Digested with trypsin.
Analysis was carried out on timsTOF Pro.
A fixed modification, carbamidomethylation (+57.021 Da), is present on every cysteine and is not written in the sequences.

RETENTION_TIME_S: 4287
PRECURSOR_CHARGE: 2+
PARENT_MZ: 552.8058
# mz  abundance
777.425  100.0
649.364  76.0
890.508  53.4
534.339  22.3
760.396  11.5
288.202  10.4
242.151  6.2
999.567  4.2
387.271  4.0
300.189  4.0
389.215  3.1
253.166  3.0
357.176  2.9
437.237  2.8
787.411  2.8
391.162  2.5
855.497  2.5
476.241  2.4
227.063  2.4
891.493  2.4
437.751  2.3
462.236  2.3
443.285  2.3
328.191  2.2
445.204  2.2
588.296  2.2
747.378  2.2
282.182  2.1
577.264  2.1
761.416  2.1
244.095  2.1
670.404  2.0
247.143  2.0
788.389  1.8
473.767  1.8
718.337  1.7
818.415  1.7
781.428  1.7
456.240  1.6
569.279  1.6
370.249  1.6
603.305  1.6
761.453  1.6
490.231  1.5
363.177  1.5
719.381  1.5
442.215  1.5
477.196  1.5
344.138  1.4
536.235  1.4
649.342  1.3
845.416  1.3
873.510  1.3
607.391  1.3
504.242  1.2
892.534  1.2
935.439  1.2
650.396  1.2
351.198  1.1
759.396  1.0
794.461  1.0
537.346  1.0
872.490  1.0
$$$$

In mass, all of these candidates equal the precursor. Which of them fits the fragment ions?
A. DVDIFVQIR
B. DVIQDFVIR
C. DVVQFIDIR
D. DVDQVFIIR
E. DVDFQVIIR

Answer: B
Matched b and y ions per candidate: 2 for A, 9 for B, 2 for C, 2 for D and 3 for E.

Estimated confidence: 99%
Peak assignments: 288.202 = y2 | 387.271 = y3 | 534.339 = y4 | 649.364 = y5 | 777.425 = y6 | 389.215 = y6²⁺ | 890.508 = y7 | 456.240 = b4 | 718.337 = b6 | 370.249 = y3-NH3 | 760.396 = y6-NH3 | 872.490 = y7-H2O | 300.189 = a3 | 242.151 = internal IQ | 247.143 = internal FV | 357.176 = internal IQD | 391.162 = internal QDF | 490.231 = internal QDFV | 504.242 = internal IQDF